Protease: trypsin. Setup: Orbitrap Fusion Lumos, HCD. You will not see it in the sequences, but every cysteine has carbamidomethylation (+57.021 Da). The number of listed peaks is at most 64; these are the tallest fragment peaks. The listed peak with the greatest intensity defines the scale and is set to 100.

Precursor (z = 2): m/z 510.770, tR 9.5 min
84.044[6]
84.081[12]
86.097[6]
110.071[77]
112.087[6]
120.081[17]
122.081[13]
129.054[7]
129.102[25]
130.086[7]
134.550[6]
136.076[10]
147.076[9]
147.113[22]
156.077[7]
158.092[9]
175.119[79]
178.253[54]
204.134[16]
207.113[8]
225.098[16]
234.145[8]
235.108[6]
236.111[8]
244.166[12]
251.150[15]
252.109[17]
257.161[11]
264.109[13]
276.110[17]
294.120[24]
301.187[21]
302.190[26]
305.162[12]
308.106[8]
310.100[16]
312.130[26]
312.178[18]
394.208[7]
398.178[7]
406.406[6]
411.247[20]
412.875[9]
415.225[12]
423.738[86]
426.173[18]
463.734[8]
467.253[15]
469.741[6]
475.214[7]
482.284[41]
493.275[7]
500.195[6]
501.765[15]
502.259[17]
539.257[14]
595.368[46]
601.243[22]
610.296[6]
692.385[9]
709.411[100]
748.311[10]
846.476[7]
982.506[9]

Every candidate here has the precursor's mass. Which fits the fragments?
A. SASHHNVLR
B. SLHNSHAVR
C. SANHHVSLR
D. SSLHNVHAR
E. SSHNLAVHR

E = SSHNLAVHR.

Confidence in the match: 99%
Marked peaks: 175.119 = y1; 312.178 = y2; 411.247 = y3; 482.284 = y4; 595.368 = y5; 709.411 = y6; 846.476 = y7; 423.738 = y7(2+); 467.253 = y8(2+); 312.130 = b3; 426.173 = b4; 539.257 = b5; 610.296 = b6; 158.092 = y1-17; 692.385 = y6-17; 415.225 = y7-17(2+); 294.120 = b3-18; 147.076 = a2; 398.178 = a4; 501.765 = precursor-18(2+); 502.259 = precursor-17(2+); 225.098 = int(SH); 252.109 = int(HN); 86.097 = imm(L/I); 110.071 = imm(H); 112.087 = imm(R-17)